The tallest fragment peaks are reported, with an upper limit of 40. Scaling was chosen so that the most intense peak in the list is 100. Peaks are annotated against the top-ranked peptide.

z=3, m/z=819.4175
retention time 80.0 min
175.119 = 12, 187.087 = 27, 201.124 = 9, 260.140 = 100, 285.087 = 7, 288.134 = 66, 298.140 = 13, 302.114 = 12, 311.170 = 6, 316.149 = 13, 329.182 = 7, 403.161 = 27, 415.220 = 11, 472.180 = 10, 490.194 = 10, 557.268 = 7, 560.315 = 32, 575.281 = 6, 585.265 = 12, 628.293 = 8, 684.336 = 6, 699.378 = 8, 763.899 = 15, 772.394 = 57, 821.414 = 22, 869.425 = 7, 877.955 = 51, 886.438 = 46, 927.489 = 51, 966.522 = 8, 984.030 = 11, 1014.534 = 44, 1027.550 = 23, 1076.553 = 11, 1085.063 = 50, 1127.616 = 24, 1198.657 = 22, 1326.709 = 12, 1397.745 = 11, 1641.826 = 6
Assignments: 175.12 = y1, 560.32 = y5, 772.39 = y7, 886.44 = y8, 1014.53 = y9, 1127.62 = y10, 1198.66 = y11, 1326.71 = y12, 1397.75 = y13, 699.38 = y13++, 763.90 = y14++, 1641.83 = y15, 821.41 = y15++, 877.96 = y16++, 927.49 = y17++, 984.03 = y18++, 1027.55 = y19++, 1085.06 = y20++, 288.13 = b2, 403.16 = b3, 490.19 = b4, 1076.55 = y20-NH3++, 472.18 = b4-H2O, 585.27 = b5-H2O, 684.34 = b6-H2O, 260.14 = a2, 201.12 = internal SL, 298.14 = internal DSL-H2O, 302.11 = internal WD, 316.15 = internal DSL, 415.22 = internal DSLV
Rank 1: TWDSLVLDEAQAIKNPDSQVAR [confident, 99%]
Mods: none; Theoretical neutral mass: 2455.2343 Da; Matched intensity: 91%; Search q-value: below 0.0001; From protein: SNF2/helicase domain protein (MXAN_2859, Q1D8F3); Species: Myxococcus xanthus

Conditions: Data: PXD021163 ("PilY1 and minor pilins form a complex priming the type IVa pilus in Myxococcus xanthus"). Species of origin: Myxococcus xanthus DK 1622. Digestion enzyme: trypsin. Source instrument: Q Exactive.